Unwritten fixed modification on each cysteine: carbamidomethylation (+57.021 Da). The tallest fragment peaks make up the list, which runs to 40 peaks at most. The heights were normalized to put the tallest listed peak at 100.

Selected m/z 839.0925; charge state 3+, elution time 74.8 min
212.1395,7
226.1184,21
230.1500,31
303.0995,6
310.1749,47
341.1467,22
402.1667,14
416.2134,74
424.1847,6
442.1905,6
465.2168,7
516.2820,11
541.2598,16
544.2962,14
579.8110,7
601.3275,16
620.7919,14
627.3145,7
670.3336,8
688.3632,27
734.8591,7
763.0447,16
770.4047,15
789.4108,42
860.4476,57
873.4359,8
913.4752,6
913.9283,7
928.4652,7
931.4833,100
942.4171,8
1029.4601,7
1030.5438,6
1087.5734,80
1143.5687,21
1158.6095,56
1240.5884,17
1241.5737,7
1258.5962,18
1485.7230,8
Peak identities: 931.4833 -> y10, 1087.5734 -> y12, 416.2134 -> y4, 860.4476 -> y9, 1158.6095 -> y13, 310.1749 -> b3-NH3, 789.4108 -> y8, 230.1500 -> b2, 688.3632 -> y7, 341.1467 -> int. PQD, 226.1184 -> int. PQ, 1143.5687 -> y25++, 1258.5962 -> b13, 1240.5884 -> b13-H2O, 541.2598 -> int. PQDTV, 601.3275 -> y6, 770.4047 -> b7, 620.7919 -> b13-H2O++, 544.2962 -> y12++, 1485.7230 -> b16, 670.3336 -> b14-H2O++, 873.4359 -> y20++, 1241.5737 -> b13-NH3, 579.8110 -> y13++, 212.1395 -> b2-H2O, 734.8591 -> b16-NH3++, 928.4652 -> b9, 442.1905 -> int. PQDT, 913.4752 -> y10-H2O, 1030.5438 -> y11
Proposed sequence: TKPQDTVSAGGESVAGVAATSGKPGDK (0.99)
Mods: none
Theoretical neutral mass: 2514.2562 Da
Precursor error: -0.2 ppm
Intensity explained: 89%
Bond coverage: 13 of 26
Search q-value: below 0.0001
Stretches of unproven order: T1-K2, P3-V7, S8-A9, G10-S13, G22-K23, P24-K27

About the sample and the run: Species listed for the study: Macaca mulatta and Rattus norvegicus. Sample conditions: material: dorsolateral prefrontal cortex; time: 28.6 years of age; age group: aged; extract: heat-stable fraction, total lysate (unenriched). The peptides result from digestion with trypsin. What were the spectra measured on? Q Exactive.